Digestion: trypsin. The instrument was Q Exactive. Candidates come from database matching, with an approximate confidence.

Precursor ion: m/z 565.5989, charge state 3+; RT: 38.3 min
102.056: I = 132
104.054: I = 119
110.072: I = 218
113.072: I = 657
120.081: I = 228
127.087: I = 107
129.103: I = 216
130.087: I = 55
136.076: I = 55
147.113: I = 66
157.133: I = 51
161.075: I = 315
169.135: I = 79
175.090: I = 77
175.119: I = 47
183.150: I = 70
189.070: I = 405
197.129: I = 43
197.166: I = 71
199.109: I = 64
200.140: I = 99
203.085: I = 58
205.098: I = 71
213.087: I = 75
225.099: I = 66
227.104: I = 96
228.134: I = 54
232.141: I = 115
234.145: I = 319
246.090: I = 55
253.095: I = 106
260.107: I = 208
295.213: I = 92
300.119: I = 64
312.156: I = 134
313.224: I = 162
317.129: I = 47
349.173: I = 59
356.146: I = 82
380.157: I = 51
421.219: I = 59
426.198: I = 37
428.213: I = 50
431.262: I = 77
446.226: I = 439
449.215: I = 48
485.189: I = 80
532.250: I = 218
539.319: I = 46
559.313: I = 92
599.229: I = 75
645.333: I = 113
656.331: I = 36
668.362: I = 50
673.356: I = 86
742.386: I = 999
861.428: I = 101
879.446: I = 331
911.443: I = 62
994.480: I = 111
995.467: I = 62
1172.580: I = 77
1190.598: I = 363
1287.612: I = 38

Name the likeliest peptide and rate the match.
GMAMNPVDHPLGGGEGR
Confidence: 99%
Also possible: -

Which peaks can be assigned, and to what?
102.06: imm. E, 104.05: imm. M, 110.07: imm. H, 161.08: a2, 169.14: internal-PV-CO, 175.09: internal-MA-CO, 175.12: y1, 189.07: b2, 197.13: internal-PV, 203.09: internal-MA, 225.10: internal-DH-CO, 228.13: internal-LGG, 232.14: y2, 246.09: internal-MN, 253.10: internal-DH, 260.11: b3, 312.16: internal-PVD, 317.13: internal-AMN, 426.20: internal-NPVD, 449.22: internal-PVDH, 532.25: y6, 645.33: y7, 742.39: y8, 861.43: y9-H2O, 879.45: y9, 994.48: y10, 1172.58: y12-H2O, 1190.60: y12, 1287.61: y13-NH3

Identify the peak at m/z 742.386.
The ion at m/z 742.386 is y8, corresponding to the last 8 residues (PLGGGEGR), charge 1+.

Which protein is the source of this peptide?
Large ribosomal subunit protein uL2 (rplB, A0AA87NP29, Treponema medium), residues 222 to 238.

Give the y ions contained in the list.
y1, y2, y6, y7, y8, y9, y10 and y12.